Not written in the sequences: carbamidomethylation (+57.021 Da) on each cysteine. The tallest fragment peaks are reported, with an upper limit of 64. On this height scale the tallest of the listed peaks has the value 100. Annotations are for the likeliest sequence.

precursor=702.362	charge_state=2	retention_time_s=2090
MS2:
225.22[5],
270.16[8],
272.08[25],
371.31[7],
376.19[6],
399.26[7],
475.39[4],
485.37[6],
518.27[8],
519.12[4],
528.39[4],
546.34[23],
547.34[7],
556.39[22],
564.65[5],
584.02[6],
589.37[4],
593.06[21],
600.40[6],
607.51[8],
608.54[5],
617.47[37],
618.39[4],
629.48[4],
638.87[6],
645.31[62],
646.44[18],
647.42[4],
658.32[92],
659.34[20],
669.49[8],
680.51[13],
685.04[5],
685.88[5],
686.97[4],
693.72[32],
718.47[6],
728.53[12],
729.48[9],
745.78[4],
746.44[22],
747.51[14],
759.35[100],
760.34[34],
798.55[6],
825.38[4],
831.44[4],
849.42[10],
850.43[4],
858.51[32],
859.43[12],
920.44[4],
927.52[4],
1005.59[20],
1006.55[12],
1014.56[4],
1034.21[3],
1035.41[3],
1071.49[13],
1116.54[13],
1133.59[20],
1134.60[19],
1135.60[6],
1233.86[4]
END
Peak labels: 658.32 is y6; 759.35 is y7; 858.51 is y8; 1005.59 is y9; 1134.60 is y10; 617.47 is y11++; 270.16 is b3; 399.26 is b4; 546.34 is b5; 645.31 is b6; 746.44 is b7; 1116.54 is y10-H2O; 528.39 is b5-H2O; 728.53 is b7-H2O; 371.31 is a4; 518.27 is a5; 718.47 is a7; 693.72 is precursor-H2O++; 547.34 is b5 M+1; 646.44 is b6 M+1; 659.34 is y6 M+1; 747.51 is b7 M+1; 760.34 is y7 M+1; 859.43 is y8 M+1; 1006.55 is y9 M+1; 1135.60 is y10 M+1
Proposed sequence: AVVEFVTPEDAAR - confident, 99%
Modified residues: none
Chemical formula: C62H98N16O21
Explained intensity: 70%
Bonds covered: 6 of 12
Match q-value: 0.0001
Stretches of unproven order: A1-V2, P8-R13

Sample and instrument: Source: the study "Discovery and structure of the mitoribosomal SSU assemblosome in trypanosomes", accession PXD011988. The sample was prepared from Trypanosoma brucei brucei TREU927. Experimental condition: strain: TREU927; material: affinity-purified mitoribosomal small subunit assembly intermediate. Protein digestion was performed with trypsin. Instrument = LTQ Orbitrap Elite. MS2 resolution: low (0.5 m/z tolerance).